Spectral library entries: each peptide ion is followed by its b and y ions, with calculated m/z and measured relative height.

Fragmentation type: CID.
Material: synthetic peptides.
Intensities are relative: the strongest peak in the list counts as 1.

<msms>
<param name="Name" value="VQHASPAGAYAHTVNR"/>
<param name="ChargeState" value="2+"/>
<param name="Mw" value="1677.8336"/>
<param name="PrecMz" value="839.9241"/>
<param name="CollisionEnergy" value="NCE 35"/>
<mass>289.162 365.193 388.230 436.230 489.278 523.262 578.797 622.313 626.337 657.831 691.352 697.374 726.361 748.374 790.390 819.411 860.437 931.474 982.474 988.496 1053.511 1059.533 1156.586 1190.570 1243.618 1291.618 1314.655 1390.686 1451.714 1504.729</mass>
<rel_int>0.01 0.16 0.03 0.10 0.08 0.18 0.01 0.05 0.10 0.04 0.04 0.10 0.83 0.02 0.03 0.07 0.12 0.05 0.07 0.14 0.08 0.05 1.00 0.07 0.64 0.03 0.24 0.03 0.05 0.03</rel_int>
<ann>"y2" "b3" "y3" "b4" "y4" "b5" "y11²⁺" "y12²⁺" "y5" "y13²⁺" "b7" "y6" "y14²⁺" "b8" "y15²⁺" "b9" "y7" "y8" "b10" "y9" "b11" "y10" "y11" "b12" "y12" "b13" "y13" "b14" "y14" "b15"</ann>
</msms>

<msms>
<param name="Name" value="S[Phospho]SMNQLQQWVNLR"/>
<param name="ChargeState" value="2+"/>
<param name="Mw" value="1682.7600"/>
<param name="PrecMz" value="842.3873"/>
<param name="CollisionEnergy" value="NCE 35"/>
<mass>288.203 386.078 402.246 408.230 500.121 501.314 592.830 628.180 649.852 687.394 715.372 741.264 758.888 815.452 869.322 943.511 997.381 1056.595 1183.460 1184.653 1282.529 1298.696 1396.572 1429.737 1509.656</mass>
<rel_int>0.18 0.05 1.00 0.02 0.04 0.70 0.02 0.15 0.69 0.91 0.17 0.19 0.07 0.96 0.07 0.75 0.09 0.45 0.13 0.67 0.18 0.35 0.09 0.01 0.09</rel_int>
<ann>"y2" "b3" "y3" "y6²⁺" "b4" "y4" "y9²⁺" "b5" "y10²⁺" "y5" "y11²⁺" "b6" "y12²⁺" "y6" "b7" "y7" "b8" "y8" "b9" "y9" "b10" "y10" "b11" "y11" "b12"</ann>
</msms>

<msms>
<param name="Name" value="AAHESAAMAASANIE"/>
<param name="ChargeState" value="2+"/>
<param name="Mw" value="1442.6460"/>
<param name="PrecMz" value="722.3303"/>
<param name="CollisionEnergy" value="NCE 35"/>
<mass>261.145 375.187 446.225 496.215 533.257 535.240 567.252 592.262 604.294 638.289 648.804 651.293 675.331 686.812 769.330 806.371 840.367 877.408 911.404 998.436 1069.473 1183.516</mass>
<rel_int>0.03 0.03 0.03 0.01 0.09 0.02 0.02 0.23 0.15 0.05 1.00 0.02 0.08 0.02 0.09 0.03 0.12 0.02 0.23 0.05 0.03 0.07</rel_int>
<ann>"y2" "y3" "y4" "b5" "y5" "b12²⁺" "b6" "b13²⁺" "y6" "b7" "b14²⁺" "y13²⁺" "y7" "y14²⁺" "b8" "y8" "b9" "y9" "b10" "b11" "b12" "b13"</ann>
</msms>

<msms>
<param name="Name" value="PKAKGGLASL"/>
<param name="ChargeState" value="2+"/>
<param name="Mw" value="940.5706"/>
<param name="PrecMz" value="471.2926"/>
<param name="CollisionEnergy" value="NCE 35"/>
<mass>219.134 226.155 290.171 297.192 326.711 362.229 405.745 422.766 425.287 460.277 482.309 517.298 539.330 645.393 652.414 716.430 723.451 810.483 844.525</mass>
<rel_int>0.24 0.28 0.05 0.08 0.02 0.25 0.70 0.24 0.12 0.01 0.02 0.05 0.02 0.09 0.19 1.00 0.48 0.10 0.09</rel_int>
<ann>"y2" "b2" "y3" "b3" "b7²⁺" "b8²⁺" "b9²⁺" "y9²⁺" "b4" "y5" "b5" "y6" "b6" "y7" "b7" "y8" "b8" "b9" "y9"</ann>
</msms>

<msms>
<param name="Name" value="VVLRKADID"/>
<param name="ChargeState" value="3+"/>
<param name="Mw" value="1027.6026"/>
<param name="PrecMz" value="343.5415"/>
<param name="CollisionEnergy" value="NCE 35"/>
<mass>134.045 199.144 247.129 334.234 391.748 415.740 448.290 465.274</mass>
<rel_int>0.06 0.14 0.01 0.04 0.04 1.00 0.12 0.84</rel_int>
<ann>"y1" "b2" "y2" "b6²⁺" "b7²⁺" "y7²⁺" "b8²⁺" "y8²⁺"</ann>
</msms>

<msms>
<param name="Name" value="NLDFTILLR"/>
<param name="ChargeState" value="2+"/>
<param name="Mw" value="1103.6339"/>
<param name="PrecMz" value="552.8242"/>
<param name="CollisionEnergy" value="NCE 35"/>
<mass>175.119 228.134 288.203 343.161 401.287 490.230 495.803 514.371 591.277 615.419 704.361 762.487 817.445 877.514 930.529</mass>
<rel_int>0.02 0.27 0.10 0.09 0.14 0.10 0.05 0.13 0.06 0.22 0.05 0.34 0.06 1.00 0.05</rel_int>
<ann>"y1" "b2" "y2" "b3" "y3" "b4" "y8²⁺" "y4" "b5" "y5" "b6" "y6" "b7" "y7" "b8"</ann>
</msms>

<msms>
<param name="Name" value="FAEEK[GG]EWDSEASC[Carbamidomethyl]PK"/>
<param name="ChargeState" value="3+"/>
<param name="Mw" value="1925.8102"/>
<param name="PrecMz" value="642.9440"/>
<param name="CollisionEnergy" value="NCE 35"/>
<mass>219.113 244.166 346.158 348.155 389.674 404.196 447.187 477.198 491.228 517.733 540.227 562.265 575.246 604.748 618.762 683.283 691.308 718.802 719.336 725.817 762.318 778.340 790.338 842.333 848.378 854.860 890.378 890.860 893.367 1034.458 1079.446 1149.485 1208.489 1236.517</mass>
<rel_int>0.17 0.07 0.01 0.06 0.13 0.19 0.04 0.14 0.47 0.16 0.17 1.00 0.64 0.12 0.23 0.24 0.31 0.17 0.35 0.24 0.11 0.54 0.32 0.07 0.27 0.56 0.16 0.13 0.31 0.10 0.04 0.10 0.02 0.01</rel_int>
<ann>"b2" "y2" "y6²⁺" "b3" "y7²⁺" "y3" "y8²⁺" "b4" "y4" "b7²⁺" "y9²⁺" "y5" "b8²⁺" "y10²⁺" "b9²⁺" "b10²⁺" "y6" "b11²⁺" "b5" "y11²⁺" "b12²⁺" "y7" "y12²⁺" "b13²⁺" "b6" "y13²⁺" "y14²⁺" "b14²⁺" "y8" "b7" "y9" "b8" "y10" "b9"</ann>
</msms>

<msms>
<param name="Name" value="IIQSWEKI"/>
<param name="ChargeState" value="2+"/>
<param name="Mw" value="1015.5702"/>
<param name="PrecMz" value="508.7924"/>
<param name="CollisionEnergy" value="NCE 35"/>
<mass>227.175 260.197 355.234 389.239 395.708 442.266 443.245 452.250 575.319 628.345 662.351 757.388 790.409 885.483 903.493</mass>
<rel_int>0.30 0.08 0.16 0.07 0.14 0.05 0.24 0.07 0.08 0.04 0.35 0.20 1.00 0.21 0.05</rel_int>
<ann>"b2" "y2" "b3" "y3" "y6²⁺" "b4" "b7²⁺" "y7²⁺" "y4" "b5" "y5" "b6" "y6" "b7" "y7"</ann>
</msms>

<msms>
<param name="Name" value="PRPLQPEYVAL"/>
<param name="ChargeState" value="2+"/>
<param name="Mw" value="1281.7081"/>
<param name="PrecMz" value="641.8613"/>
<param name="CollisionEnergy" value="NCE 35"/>
<mass>203.139 254.161 302.207 409.730 464.298 465.271 491.261 540.795 576.314 592.357 593.335 594.313 691.366 818.452 819.425 981.515 1029.562 1080.584 1151.621</mass>
<rel_int>0.03 0.09 0.02 0.04 0.05 0.03 0.52 0.96 1.00 0.57 0.13 0.01 0.30 0.10 0.05 0.18 0.07 0.18 0.03</rel_int>
<ann>"y2" "b2" "y3" "b7²⁺" "b4" "y4" "b8²⁺" "b9²⁺" "b10²⁺" "b5" "y10²⁺" "y5" "y6" "b7" "y7" "b8" "y9" "b9" "b10"</ann>
</msms>

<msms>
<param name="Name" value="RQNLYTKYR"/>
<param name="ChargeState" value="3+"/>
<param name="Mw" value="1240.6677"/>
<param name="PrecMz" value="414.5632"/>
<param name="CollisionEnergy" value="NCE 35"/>
<mass>175.119 233.642 256.651 284.166 285.167 338.182 365.698 388.706 399.210 466.277 512.294 534.285 543.291 567.325 675.357 730.388 776.405</mass>
<rel_int>0.04 0.06 0.04 0.17 0.04 0.39 0.15 0.11 0.56 0.36 0.94 0.04 0.04 1.00 0.18 0.25 0.07</rel_int>
<ann>"y1" "y3²⁺" "b4²⁺" "y4²⁺" "b2" "y2" "y5²⁺" "b6²⁺" "b3" "y3" "b4" "b8²⁺" "y8²⁺" "y4" "b5" "y5" "b6"</ann>
</msms>

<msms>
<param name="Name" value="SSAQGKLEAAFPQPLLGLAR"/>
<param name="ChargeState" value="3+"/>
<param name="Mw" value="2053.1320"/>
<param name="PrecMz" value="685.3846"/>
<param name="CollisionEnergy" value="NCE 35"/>
<mass>246.108 370.245 374.167 416.262 436.727 472.246 482.801 529.346 545.780 556.335 559.283 591.853 594.306 627.372 642.430 658.336 672.367 706.862 739.482 748.435 763.404 801.410 819.946 840.993 848.457 867.541 872.447 905.023 940.541 943.484 964.594 1090.553 1111.662 1315.664</mass>
<rel_int>0.01 0.06 0.02 0.07 0.03 0.23 1.00 0.04 0.58 0.30 0.06 0.03 0.05 0.05 0.02 0.23 0.02 0.03 0.47 0.01 0.02 0.05 0.09 0.03 0.03 0.07 0.03 0.10 0.03 0.26 0.87 0.66 0.04 0.02</rel_int>
<ann>"b3" "y7²⁺" "b4" "y4" "b9²⁺" "b10²⁺" "y9²⁺" "y5" "b11²⁺" "y10²⁺" "b6" "y11²⁺" "b12²⁺" "y12²⁺" "y6" "b13²⁺" "b7" "b14²⁺" "y7" "y14²⁺" "b15²⁺" "b8" "b16²⁺" "y16²⁺" "b17²⁺" "y8" "b9" "y17²⁺" "y18²⁺" "b10" "y9" "b11" "y10" "b13"</ann>
</msms>